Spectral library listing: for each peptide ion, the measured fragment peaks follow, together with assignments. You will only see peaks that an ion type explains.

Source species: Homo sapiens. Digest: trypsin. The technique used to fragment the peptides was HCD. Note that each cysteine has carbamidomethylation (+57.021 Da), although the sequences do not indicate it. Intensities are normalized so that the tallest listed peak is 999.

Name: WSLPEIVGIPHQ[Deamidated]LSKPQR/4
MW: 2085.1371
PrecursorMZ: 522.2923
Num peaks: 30
102.055 131 E immonium
110.072 174 H immonium
159.091 342 W immonium
173.128 162 int(SL-CO)
175.119 178 y1
199.107 140 int(PE-CO)
201.123 182 int(SL)
227.102 400 int(PE)
235.119 316 int(PH)
256.107 157 b2-H2O
267.107 35 int(HQ[Deamidated])
270.180 71 int(IVG)
274.118 95 b2
340.185 205 int(LPE)
364.533 63 y9(3+)
369.190 101 b3-H2O
400.229 139 y3
425.739 43 y15(4+)
497.775 210 y8(2+)
537.300 31 y9-H2O(2+)
546.301 999 y9(2+)
567.317 78 y15(3+)
615.359 144 y5
631.354 268 y11(2+)
680.891 135 y12(2+)
728.451 143 y6
737.425 86 y13(2+)
857.485 261 y7
994.540 74 y8
1091.596 200 y9
Reliability: 99%

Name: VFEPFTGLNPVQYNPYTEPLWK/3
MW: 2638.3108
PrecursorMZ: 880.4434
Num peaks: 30
101.071 316 Q immonium
120.081 999 F immonium
129.102 334 y1-H2O
130.086 120 y1-NH3
136.076 979 Y immonium
147.113 205 y1
159.091 171 W immonium
169.133 201 int(PV-CO)
197.128 111 int(PV)
211.146 145 int(PL)
212.103 370 int(NP)
219.148 612 a2
228.133 140 int(LN)
247.143 892 b2
277.118 103 int(FE)
278.113 99 int(YN)
316.163 103 y2-NH3
325.186 449 int(LNP)
333.192 184 y2
376.187 123 b3
517.273 146 y8(2+)
543.328 622 y4
630.325 445 int(PFTGLN)
773.408 308 y6
809.395 145 y13-NH3(2+)
891.452 120 b8
936.475 123 y7
1005.493 462 b9
1033.541 933 y8
1438.705 129 y11
Reliability: 99%

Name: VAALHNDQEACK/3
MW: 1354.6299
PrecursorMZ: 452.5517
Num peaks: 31
110.072 999 H immonium
115.087 59 int(AA-CO)
129.103 486 y1-H2O
130.087 222 y1-NH3
133.043 236 C(cam) immonium
143.082 91 int(AA)
143.118 973 a2
147.113 375 y1
171.113 618 b2
223.156 70 int(LH-CO)
232.075 59 int(AC)
251.151 212 int(LH)
252.110 142 int(HN)
289.134 104 y2-H2O
290.115 63 y2-NH3
307.144 612 y2
322.188 232 int(ALH)
367.136 125 int(HND)
378.181 358 y3
393.225 165 int(AALH)
436.232 52 int(ALHN)
501.209 184 y8(2+)
593.275 82 y10(2+)
618.256 144 y5-NH3
628.789 86 y11(2+)
629.290 96 y11(2+) 13C
635.283 186 y5
750.311 289 y6
847.331 95 y7-NH3
864.353 863 y7
1001.412 313 y8
Reliability: 99%